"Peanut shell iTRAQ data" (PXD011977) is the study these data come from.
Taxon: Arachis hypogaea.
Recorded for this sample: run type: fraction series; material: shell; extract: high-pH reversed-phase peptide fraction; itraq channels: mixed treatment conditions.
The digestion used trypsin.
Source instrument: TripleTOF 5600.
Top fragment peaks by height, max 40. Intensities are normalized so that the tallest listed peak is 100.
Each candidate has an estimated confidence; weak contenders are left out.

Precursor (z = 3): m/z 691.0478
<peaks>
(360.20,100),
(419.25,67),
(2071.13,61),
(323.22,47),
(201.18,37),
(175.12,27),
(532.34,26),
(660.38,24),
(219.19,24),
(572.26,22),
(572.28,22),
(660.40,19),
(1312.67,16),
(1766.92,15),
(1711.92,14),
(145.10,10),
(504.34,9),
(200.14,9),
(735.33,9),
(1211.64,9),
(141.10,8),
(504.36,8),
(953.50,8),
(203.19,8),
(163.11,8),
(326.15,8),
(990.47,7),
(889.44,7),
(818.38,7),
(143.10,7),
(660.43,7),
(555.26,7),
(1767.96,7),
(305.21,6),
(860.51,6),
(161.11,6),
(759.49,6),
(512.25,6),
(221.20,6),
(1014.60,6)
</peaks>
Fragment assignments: none made
Proposed sequence: no reliable match